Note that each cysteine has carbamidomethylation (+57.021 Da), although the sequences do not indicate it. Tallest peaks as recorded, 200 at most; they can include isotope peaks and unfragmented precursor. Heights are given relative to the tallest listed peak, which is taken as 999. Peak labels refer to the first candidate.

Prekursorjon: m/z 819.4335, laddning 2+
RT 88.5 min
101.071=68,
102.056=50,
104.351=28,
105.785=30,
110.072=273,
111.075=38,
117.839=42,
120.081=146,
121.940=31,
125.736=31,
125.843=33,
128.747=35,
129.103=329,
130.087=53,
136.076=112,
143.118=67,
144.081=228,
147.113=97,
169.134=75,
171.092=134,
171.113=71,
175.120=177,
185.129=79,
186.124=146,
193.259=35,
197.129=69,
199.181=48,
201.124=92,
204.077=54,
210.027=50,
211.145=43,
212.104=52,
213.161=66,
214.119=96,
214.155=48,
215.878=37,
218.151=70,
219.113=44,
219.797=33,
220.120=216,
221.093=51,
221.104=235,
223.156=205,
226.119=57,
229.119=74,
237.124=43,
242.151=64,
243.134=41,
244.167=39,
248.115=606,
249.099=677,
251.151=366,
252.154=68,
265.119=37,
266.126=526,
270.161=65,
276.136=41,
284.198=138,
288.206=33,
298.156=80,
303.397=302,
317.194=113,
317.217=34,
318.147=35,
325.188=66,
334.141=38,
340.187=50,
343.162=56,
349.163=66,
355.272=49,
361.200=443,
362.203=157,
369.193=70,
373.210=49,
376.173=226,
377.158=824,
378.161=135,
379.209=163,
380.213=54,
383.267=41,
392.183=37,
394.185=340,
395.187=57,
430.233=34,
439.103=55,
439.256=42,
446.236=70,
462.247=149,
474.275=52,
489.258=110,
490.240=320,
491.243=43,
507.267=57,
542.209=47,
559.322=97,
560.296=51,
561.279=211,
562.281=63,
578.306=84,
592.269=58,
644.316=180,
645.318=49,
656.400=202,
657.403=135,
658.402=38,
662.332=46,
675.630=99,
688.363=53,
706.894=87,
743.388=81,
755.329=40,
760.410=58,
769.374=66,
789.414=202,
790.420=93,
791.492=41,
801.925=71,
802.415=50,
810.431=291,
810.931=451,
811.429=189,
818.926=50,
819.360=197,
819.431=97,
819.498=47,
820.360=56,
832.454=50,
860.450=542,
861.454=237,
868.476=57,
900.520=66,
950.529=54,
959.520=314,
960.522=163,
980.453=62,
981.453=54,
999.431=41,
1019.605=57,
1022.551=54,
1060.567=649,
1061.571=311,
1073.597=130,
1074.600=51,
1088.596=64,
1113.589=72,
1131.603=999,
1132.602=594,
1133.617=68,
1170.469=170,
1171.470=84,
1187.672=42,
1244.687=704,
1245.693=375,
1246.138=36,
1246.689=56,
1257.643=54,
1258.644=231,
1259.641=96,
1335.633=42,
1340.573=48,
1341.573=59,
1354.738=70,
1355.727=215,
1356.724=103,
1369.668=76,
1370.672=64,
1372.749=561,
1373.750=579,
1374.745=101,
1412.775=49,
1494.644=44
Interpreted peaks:
175.120: y1 +R
317.194: y3 +AA
446.236: y4 +E
559.322: y5 +I
688.363: y6 +E
789.414: y7 +T
860.450: y8 +A
959.520: y9 +V
1060.567: y10 +T
1131.603: y11 +A
1244.687: y12 +I
1372.749: y13 +Q
266.126: b2 +QH
394.185: b3 +Q
507.267: b4 +I
578.306: b5 +A
1113.589: y11-H2O
1354.738: y13-H2O
1355.727: y13-NH3
248.115: b2-H2O
249.099: b2-NH3
376.173: b3-H2O
377.158: b3-NH3
489.258: b4-H2O
490.240: b4-NH3
560.296: b5-H2O
561.279: b5-NH3
662.332: b6-NH3
760.410: b7-H2O
101.071: a1
810.431: prec-H2O++
810.931: prec-NH3++
819.431: prec++
143.118: internal-VA-CO
171.113: internal-VA
185.129: internal-IA
201.124: internal-TV
214.155: internal-QI-CO
242.151: internal-QI
243.134: internal-EI
373.210: internal-TVAT
379.209: internal-HQI
102.056: Imm-E
110.072: Imm-H
111.075: Imm-H M+1
378.161: b3-NH3 M+1
380.213: internal-HQI M+1
395.187: b3 M+1
491.243: b4-NH3 M+1
562.281: b5-NH3 M+1
790.420: y7 M+1
811.429: prec-NH3++ M+1
861.454: y8 M+1
960.522: y9 M+1
1061.571: y10 M+1
1132.602: y11 M+1
1245.693: y12 M+1
1246.689: y12 M+2
1356.724: y13-NH3 M+1
1373.750: y13 M+1
1374.745: y13 M+2
Proposed peptide: QHQIATVATEIEAAR
Posterior probability: 99%
Mods: none
Formula: C69H116N22O24
Precursor mass error: -0.5 ppm
Matched intensity: 60%
Bonds covered: 12 of 14
Observed mass: 1636.852 Da
Cleavage: one end was not made by the enzyme

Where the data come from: Organism: Drosophila melanogaster. Proteolysis was carried out with trypsin. Fragmentation = HCD.